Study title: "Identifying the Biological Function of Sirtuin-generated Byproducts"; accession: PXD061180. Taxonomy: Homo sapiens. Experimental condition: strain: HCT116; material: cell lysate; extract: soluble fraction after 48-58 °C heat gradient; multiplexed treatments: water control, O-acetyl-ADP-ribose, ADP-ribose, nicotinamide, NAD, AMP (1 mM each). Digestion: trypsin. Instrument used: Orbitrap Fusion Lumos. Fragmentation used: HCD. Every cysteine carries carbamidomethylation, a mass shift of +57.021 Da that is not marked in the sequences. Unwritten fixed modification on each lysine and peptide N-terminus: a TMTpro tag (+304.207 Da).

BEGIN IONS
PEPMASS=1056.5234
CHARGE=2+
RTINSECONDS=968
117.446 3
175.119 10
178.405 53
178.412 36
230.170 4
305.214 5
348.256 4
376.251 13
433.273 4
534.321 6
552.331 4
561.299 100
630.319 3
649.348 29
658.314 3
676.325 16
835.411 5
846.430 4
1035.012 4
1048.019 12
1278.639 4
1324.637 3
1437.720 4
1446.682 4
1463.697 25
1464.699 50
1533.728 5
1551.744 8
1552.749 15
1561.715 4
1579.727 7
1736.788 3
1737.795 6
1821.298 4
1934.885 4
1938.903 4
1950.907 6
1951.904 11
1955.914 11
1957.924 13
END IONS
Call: AGTDGETTTQGLDGLSER
Conf.: 99%
Elemental formula: C79[13C]7H143N23[15N]2O36 | Theoretical neutral mass: 2111.0303 Da | Error: +0.9 ppm | Bond coverage: 9 of 17 | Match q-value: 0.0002 | Protein match: Fructose-bisphosphate aldolase C (ALDOC, P09972) | Protein positions: 117-134 | Taxon: Homo sapiens | Precursor neutral mass: 2111.032 Da | Cleavage: one end was not made by the enzyme | Order not shown by the fragments: G5-E6, T7-Q10, G11-L12, G14-E17
Peaks accounted for: y5+ = 561.299, b4+ = 649.348, y14+ = 1463.697, y6+ = 676.325, b13+ isotope = 1552.749, b1+ = 376.251, y1+ = 175.119, b13+ = 1551.744, b3+ = 534.321, y17+ isotope = 1737.795, b6+ = 835.411, intact tag = 305.214, b13-H2O+ = 1533.728, b2+ = 433.273, a1+ = 348.256, y8+ = 846.430, y14-NH3+ = 1446.682, y12-H2O++ = 630.319, y17+ = 1736.788, y6-H2O+ = 658.314